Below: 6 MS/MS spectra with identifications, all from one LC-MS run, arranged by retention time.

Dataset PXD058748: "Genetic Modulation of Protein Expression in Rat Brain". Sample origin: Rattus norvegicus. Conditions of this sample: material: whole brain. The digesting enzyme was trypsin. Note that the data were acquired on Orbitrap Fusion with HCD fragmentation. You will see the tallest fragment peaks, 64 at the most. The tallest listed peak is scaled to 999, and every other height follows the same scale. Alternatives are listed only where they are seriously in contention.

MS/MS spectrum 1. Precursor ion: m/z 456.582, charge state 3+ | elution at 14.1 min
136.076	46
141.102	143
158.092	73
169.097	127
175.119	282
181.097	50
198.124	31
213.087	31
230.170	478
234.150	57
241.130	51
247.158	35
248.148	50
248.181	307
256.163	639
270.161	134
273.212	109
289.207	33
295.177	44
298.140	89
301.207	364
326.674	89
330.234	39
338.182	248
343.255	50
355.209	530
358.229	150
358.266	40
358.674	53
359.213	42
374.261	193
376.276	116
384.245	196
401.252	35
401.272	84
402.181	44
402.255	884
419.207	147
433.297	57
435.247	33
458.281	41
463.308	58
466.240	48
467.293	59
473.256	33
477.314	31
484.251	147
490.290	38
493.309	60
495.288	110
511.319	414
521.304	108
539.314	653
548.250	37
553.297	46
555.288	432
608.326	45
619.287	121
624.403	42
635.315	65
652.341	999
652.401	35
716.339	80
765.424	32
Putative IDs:
- (+229.16)-ATHLPAEPM(+15.99)R (very strong)
Peak annotations: 652.341 y_6-CH4SO, 402.255 b_2, 539.314 b_3, 355.209 y_3-CH4SO, 230.170 cleaved tag, 555.288 y_5-CH4SO, 511.319 a_3, 301.207 b_1, 175.119 y_1, 384.245 b_2-H2O, 374.261 a_2, 419.207 y_3, 484.251 y_4-CH4SO, 270.161 b_3++, 619.287 y_5, 273.212 a_1, 521.304 b_3-H2O, 298.140 int(PAE), 326.674 y_6-CH4SO++, 716.339 y_6, 158.092 y_1-NH3, 358.674 y_6++, 402.181 y_3-NH3, 624.403 a_4, 548.250 y_4, 652.401 b_4, 435.247 parent-CH4SO+++, 765.424 y_7-CH4SO

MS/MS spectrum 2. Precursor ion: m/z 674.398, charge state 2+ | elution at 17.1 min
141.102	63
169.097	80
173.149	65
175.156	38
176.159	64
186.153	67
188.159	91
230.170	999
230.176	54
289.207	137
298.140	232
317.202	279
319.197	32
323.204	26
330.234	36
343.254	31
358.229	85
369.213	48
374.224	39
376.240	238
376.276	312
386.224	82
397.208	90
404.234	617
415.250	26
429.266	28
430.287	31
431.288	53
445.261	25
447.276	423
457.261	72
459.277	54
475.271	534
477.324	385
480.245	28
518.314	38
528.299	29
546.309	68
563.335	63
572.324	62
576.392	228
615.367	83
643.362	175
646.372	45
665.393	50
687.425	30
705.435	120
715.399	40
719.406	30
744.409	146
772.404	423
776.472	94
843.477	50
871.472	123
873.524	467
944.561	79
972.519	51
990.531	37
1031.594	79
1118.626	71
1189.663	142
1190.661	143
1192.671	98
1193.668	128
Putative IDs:
- (+229.16)-SSAPAEVTK(+229.16) (very strong)
Peak annotations: 230.170 cleaved tag, 404.234 b_2, 475.271 b_3, 873.524 y_6, 772.404 b_6, 447.276 a_3, 477.324 y_2, 376.276 y_1, 317.202 b_1, 376.240 a_2, 298.140 int(PAE), 576.392 y_3, 643.362 b_5, 744.409 a_6, 289.207 a_1, 871.472 b_7, 705.435 y_4, 776.472 y_5, 397.208 int(PAEV), 615.367 a_5, 386.224 b_2-H2O, 169.097 int(AP), 944.561 y_7, 1031.594 y_8, 457.261 b_3-H2O, 141.102 int(AP-CO), 572.324 b_4, 972.519 b_8, 665.393 parent-H2O++, 843.477 a_7, 687.425 y_4-H2O

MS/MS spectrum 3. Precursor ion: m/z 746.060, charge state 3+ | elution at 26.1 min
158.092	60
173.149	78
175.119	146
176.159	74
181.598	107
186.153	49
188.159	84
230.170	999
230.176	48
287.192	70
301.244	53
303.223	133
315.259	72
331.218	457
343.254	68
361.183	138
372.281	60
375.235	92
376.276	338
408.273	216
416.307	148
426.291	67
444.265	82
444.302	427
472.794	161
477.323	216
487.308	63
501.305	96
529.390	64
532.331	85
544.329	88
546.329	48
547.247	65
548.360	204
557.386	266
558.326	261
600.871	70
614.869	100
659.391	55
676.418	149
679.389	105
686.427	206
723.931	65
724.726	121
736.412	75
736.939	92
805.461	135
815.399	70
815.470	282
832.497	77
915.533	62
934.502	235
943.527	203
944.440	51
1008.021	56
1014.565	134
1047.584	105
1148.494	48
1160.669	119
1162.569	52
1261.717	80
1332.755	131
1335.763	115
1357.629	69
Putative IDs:
- (+229.16)-LK(+229.16)DGENLENNM(+15.99)ESLR (strong)
Peak annotations: 230.170 cleaved tag, 558.326 b_6++, 408.273 b_3++, 175.119 y_1, 724.726 parent-CH4SO+++, 679.389 b_8++, 614.869 b_7++, 501.305 b_5++, 375.235 y_3, 736.412 b_9++, 315.259 a_1, 815.399 y_7-CH4SO, 1357.629 y_12-CH4SO, 343.254 b_1, 158.092 y_1-NH3, 944.440 y_8-CH4SO
Further peaks fit a co-eluting peptide: (+229.16)-TIIEEQATK(+229.16), 2+, precursor 745.95. Ions: 376.276 y_1, 444.302 b_2, 477.323 y_2, 548.360 y_3, 557.386 b_3, 676.418 y_4, 686.427 b_4, 805.461 y_5, 815.470 b_5, 934.502 y_6, 943.527 b_6, 1014.565 b_7, 1047.584 y_7, 1160.669 y_8

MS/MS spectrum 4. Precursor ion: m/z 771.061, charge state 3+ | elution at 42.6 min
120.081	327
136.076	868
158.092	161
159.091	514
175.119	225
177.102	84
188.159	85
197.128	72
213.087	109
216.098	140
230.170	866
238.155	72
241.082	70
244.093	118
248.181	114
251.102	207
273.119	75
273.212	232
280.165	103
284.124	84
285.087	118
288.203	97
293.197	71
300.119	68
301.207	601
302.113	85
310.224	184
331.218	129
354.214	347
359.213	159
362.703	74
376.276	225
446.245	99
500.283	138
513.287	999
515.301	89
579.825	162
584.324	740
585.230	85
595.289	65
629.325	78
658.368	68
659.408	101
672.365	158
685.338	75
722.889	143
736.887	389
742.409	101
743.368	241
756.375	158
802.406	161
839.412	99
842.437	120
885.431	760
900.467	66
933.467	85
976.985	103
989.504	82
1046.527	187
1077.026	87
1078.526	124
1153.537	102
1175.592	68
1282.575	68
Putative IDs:
- (+229.16)-ESPK(+229.16)EEANEMLTTMSR (very strong)
Peak annotations: 230.170 cleaved tag, 736.887 b_9++, 175.119 y_1, 579.825 b_6++, 158.092 y_1-NH3, 802.406 b_10++, 359.213 b_1, 672.365 b_8++, 331.218 a_1, 976.985 y_15++, 1153.537 y_10, 446.245 b_2, 839.412 y_7, 515.301 b_5++, 933.467 y_14++, 1282.575 y_11, 900.467 b_12-H2O++, 595.289 y_5

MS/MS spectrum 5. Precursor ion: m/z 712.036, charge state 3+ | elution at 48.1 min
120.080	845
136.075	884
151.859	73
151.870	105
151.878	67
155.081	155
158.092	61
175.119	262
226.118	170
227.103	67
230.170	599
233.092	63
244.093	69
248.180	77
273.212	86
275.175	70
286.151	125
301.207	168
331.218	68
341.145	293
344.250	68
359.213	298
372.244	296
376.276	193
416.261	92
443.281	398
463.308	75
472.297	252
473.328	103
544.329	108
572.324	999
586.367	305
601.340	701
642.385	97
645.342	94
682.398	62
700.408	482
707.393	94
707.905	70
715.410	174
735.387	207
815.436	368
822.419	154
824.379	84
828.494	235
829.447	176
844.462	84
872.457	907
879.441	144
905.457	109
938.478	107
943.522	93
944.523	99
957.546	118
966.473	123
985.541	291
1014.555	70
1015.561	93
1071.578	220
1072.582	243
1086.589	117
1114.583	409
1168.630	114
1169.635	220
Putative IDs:
- (+229.16)-AAAEYSGSPGADLEGLLQR (very strong)
Peak annotations: 572.324 b_4, 136.075 imm(Y), 230.170 cleaved tag, 443.281 b_3, 586.367 y_5, 372.244 b_2, 341.145 int(PGAD), 175.119 y_1, 1072.582 y_10 isotope, 828.494 y_7, 1071.578 y_10, 735.387 b_5, 715.410 y_6, 226.118 int(PGA), 301.207 b_1, 822.419 b_6, 879.441 b_7, 286.151 y_2-NH3, 966.473 b_8, 1168.630 y_11, 544.329 a_4, 938.478 a_8, 944.523 y_8 isotope, 707.393 a_5, 943.522 y_8, 416.261 y_3, 273.212 a_1, 1014.555 y_9, 244.093 int(GAD), 344.250 a_2, 158.092 y_1-NH3

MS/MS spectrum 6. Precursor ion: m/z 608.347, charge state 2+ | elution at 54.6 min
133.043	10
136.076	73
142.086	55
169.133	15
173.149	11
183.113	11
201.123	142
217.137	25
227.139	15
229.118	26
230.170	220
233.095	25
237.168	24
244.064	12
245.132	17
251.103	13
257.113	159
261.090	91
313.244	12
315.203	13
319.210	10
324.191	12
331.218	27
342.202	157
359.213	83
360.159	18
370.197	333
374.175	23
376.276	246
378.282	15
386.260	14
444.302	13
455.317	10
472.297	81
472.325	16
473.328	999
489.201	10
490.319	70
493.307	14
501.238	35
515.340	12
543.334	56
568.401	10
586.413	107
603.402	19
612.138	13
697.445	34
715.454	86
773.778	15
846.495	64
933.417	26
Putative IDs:
- (+42.01)-VDIMELPK(+229.16) (very strong)
Peak annotations: 473.328 y_2, 370.197 b_3, 376.276 y_1, 230.170 cleaved tag, 257.113 b_2, 342.202 a_3, 586.413 y_3, 261.090 int(ME), 715.454 y_4, 846.495 y_5, 142.086 b_1, 501.238 b_4, 697.445 y_4-H2O, 229.118 a_2, 217.137 int(IM-CO), 233.095 int(ME-CO), 374.175 int(IME), 360.159 int(DIM), 245.132 int(IM), 568.401 y_3-H2O, 455.317 y_2-H2O, 489.201 int(DIME)